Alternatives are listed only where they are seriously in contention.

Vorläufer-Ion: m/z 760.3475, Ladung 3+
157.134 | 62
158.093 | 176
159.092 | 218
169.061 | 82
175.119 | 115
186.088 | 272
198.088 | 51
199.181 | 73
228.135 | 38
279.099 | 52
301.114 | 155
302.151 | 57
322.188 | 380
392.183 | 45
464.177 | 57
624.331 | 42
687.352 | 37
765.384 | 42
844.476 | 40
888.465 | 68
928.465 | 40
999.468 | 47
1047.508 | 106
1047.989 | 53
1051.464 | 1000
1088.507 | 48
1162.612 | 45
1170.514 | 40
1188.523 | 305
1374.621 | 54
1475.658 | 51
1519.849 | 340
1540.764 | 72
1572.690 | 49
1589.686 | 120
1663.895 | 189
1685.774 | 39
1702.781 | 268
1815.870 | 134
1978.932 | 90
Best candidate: NADYLINTWHPSC(cam)QAADFR [99%]
PTMs: carbamidomethylation on C13
Elemental formula: C100H143N29O31S
Theoretical neutral mass: 2278.0226 Da
Mass error: -0.8 ppm
Backbone bonds with an ion: 12 of 18
Protein's organism: Enterobacter cloacae
Neutral mass: 2278.021 Da
Labelled peaks: 1051.464 is y9; 322.188 is y2; 1188.523 is y10; 186.088 is b2; 1702.781 is y14; 159.092 is immonium W; 158.093 is a2; 301.114 is b3; 1815.870 is y15; 1589.686 is y13; 175.119 is y1; 1978.932 is y16; 169.061 is b2-NH3; 464.177 is b4; 1374.621 is y11; 279.099 is int(DY); 1475.658 is y12; 1572.690 is b13; 392.183 is int(DYL); 1170.514 is y10-H2O; 1685.774 is y14-NH3; 228.135 is int(IN)

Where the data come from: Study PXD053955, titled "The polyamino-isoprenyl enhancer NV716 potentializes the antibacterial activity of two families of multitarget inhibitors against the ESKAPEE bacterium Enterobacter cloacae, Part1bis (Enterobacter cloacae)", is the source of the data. Organism(s): Enterobacter cloacae. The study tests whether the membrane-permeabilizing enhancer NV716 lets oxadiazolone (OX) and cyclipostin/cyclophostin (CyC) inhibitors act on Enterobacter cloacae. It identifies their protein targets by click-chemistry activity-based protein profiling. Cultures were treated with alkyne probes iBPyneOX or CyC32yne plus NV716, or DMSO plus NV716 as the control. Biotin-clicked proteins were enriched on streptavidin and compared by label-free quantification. Recorded for this sample: strain: ATCC 23355; material: cell lysate; extract: streptavidin enrichment of click-labelled proteins. The enzyme used for digestion was trypsin. Spectra were acquired on Q Exactive Plus. Fragment m/z values are singly charged equivalents where a charge could be assigned, and as recorded otherwise.